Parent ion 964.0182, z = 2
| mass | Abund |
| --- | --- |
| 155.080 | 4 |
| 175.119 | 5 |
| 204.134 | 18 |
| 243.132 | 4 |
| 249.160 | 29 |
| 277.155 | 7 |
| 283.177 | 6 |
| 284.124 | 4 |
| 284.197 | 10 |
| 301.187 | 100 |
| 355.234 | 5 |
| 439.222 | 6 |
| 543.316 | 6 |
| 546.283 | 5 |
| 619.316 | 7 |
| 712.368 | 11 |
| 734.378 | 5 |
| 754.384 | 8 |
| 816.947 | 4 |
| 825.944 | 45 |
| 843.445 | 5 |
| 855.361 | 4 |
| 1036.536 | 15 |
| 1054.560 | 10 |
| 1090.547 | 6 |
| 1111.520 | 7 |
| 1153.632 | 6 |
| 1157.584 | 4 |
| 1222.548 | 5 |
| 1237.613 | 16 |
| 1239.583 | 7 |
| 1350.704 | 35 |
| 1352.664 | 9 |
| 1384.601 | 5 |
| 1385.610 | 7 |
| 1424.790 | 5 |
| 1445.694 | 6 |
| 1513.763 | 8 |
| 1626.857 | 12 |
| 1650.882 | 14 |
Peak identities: PG internal = 155.080, y2 = 204.134, IE internal = 243.132, a2 = 249.160, b2 = 277.155, y3-H2O = 283.177, PEG internal = 284.124, y3 = 301.187, y15-H2O 2+ = 816.947, y15 2+ = 825.944, y9 = 1054.560, y10 = 1153.632, y13 = 1424.790, b13 = 1513.763, b14 = 1626.857, y15 = 1650.882
Possible identities: {"YIPEGTIVHNIEFIPGK": "high, 90%"}
PTMs: none
Calculated mass: 1926.0251 Da
Explained intensity: 58%
Precursor neutral mass: 1926.022 Da
Stretches of unproven order: Y1-I2, P3-E4, G5-I7, H9-F13, G16-K17

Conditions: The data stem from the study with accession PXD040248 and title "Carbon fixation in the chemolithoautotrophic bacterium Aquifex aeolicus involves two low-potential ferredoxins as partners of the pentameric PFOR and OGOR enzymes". Taxonomy: Aquifex aeolicus. Sample details: strain: VF5; material: cells; medium: SME mineral medium with thiosulfate under H2/CO2; time: late exponential phase; extract: total protein extract (5% SDS), S-Trap digestion. Enzyme used for proteolysis: trypsin. Fragment spectra were generated by HCD and measured on Q Exactive.